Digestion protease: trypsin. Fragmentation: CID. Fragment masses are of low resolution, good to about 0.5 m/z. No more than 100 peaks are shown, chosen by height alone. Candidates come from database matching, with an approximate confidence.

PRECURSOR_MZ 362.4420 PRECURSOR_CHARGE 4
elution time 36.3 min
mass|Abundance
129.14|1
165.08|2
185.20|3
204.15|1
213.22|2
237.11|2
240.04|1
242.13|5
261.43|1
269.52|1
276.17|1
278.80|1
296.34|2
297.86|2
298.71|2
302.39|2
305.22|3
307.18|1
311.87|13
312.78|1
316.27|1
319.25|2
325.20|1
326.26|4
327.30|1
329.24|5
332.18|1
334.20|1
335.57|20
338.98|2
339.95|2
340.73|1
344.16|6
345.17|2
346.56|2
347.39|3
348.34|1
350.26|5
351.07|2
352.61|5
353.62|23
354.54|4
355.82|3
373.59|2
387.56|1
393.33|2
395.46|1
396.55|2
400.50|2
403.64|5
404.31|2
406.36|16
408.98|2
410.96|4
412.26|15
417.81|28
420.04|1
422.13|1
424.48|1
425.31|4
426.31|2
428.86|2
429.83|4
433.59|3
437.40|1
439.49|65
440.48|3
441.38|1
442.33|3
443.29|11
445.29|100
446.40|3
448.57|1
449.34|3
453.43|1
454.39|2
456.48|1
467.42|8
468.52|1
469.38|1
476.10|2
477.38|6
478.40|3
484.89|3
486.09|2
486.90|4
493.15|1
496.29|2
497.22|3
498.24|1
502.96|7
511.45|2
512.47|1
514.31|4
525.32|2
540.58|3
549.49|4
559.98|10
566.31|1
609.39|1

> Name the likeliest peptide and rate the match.
IVHEAFHVANSGR[Label:13C(6)15N(4)] [high, 99%]

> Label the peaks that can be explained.
  242.13 y2
  329.24 y3
  443.29 y4
  514.31 y5
  412.26 y11^3
  445.29 y12^3
  350.26 b3
  417.81 b7^2
  311.87 b8^3
  335.57 b9^3
  559.98 b10^2
  496.29 y5-18

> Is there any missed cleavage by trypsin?
Zero.

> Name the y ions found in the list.
y2, y3, y4, y5, y11 and y12.

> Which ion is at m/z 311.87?
The peak at m/z 311.87 is b8^3: the first 8 residues (IVHEAFHV), charge 3+.